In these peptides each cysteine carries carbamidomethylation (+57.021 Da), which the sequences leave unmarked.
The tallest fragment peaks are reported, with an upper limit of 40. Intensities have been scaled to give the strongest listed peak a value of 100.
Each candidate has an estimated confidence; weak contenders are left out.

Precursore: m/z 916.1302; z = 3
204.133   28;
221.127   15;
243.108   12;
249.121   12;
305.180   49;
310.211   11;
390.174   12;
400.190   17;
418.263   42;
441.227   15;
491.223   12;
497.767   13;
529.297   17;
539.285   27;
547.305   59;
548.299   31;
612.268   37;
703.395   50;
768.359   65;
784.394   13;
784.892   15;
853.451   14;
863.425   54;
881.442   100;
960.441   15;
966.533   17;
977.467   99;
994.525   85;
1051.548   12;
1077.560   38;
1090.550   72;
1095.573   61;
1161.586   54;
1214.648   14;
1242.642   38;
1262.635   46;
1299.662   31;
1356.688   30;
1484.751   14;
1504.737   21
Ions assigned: no assignments
Leading candidate: unidentified
Observed mass: 2745.369 Da

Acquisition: Organism: Homo sapiens. Sample details: strain: HepG2; material: cell lysate; genotype: stable expression of FLAG-tagged CAD; treatment: pull-down with bait FLAG-CAD; extract: anti-FLAG M2 affinity purification, on-bead tryptic digest. The digest was prepared with trypsin. How were the spectra acquired? On Q Exactive, using HCD.